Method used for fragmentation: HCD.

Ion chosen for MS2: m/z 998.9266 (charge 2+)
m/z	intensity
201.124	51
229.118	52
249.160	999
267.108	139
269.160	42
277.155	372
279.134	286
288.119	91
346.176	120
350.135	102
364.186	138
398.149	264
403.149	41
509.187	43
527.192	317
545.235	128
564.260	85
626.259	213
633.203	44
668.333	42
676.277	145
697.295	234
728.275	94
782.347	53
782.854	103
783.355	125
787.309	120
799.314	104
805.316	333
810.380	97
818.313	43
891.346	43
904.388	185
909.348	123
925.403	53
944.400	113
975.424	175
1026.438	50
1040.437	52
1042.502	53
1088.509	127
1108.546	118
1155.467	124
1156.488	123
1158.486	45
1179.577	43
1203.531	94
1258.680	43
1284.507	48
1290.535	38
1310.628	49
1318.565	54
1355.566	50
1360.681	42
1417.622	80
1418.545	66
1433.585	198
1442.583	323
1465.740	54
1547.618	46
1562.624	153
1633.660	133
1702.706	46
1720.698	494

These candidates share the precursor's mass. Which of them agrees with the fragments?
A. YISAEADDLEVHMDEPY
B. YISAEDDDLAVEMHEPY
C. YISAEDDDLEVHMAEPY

The answer is B, YISAEDDDLAVEMHEPY. Matching the b and y ions to the spectrum gives 8 for A, 17 for B and 13 for C.

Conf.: very high, 99%
Peak labels:
| m/z | ion |
|---|---|
| 201.12 | internal IS |
| 229.12 | internal DL |
| 249.16 | a2 |
| 267.11 | internal HE |
| 277.16 | b2 |
| 279.13 | y2 |
| 288.12 | internal SAE |
| 346.18 | b3-H2O |
| 364.19 | b3 |
| 398.15 | internal EMH |
| 403.15 | internal SAED |
| 527.19 | internal EMHE |
| 545.24 | y4 |
| 564.26 | b5 |
| 676.28 | y5 |
| 787.31 | y6-H2O |
| 805.32 | y6 |
| 891.35 | b8-H2O |
| 904.39 | y7 |
| 909.35 | b8 |
| 975.42 | y8 |
| 1088.51 | y9 |
| 1203.53 | y10 |
| 1318.57 | y11 |
| 1433.59 | y12 |
| 1562.62 | y13 |
| 1633.66 | y14 |
| 1702.71 | y15-H2O |
| 1720.70 | y15 |